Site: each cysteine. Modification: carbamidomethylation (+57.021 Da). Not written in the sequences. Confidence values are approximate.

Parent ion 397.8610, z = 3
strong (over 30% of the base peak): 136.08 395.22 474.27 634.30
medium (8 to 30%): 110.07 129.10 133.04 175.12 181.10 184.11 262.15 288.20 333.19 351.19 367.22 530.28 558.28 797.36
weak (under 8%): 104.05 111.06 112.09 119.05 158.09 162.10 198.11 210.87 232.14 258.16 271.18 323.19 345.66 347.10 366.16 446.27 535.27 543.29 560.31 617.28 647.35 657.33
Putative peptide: RTHYCGELR (confidence 0.99)
Modified residues: only the fixed ones | Chemical formula: C49H78N18O15S | Theoretical neutral mass: 1190.5615 Da | Precursor mass error: -0.3 ppm | Bond coverage: 6 of 8 | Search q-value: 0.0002 | From protein: Aspartate--tRNA ligase (aspS, Q183H4) | Residues: 9-17 | Organism: Clostridioides difficile | Order not fixed by the main ion series: R1-T2, G6-E7
Ions assigned: 110.07 (imm H); 112.09 (imm R-NH3); 133.04 (imm C(cam)); 136.08 (imm Y); 158.09 (y1-NH3); 175.12 (y1); 198.11 (b3 2+); 258.16 (b2); 271.18 (y2-NH3); 288.20 (y2); 347.10 (int(CGE)); 367.22 (a3); 395.22 (b3); 474.27 (y4); 530.28 (a4); 558.28 (b4); 617.28 (y5-NH3); 634.30 (y5); 797.36 (y6)

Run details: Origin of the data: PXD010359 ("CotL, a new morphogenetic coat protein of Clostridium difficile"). Taxon: Clostridioides difficile 630. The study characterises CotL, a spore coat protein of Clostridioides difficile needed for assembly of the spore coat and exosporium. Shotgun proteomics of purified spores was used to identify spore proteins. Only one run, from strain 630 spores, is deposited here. Recorded for this sample: strain: 630; material: spores; extract: total spore proteins, urea 8 M. The digesting enzyme was trypsin. Setup: Q Exactive HF, HCD.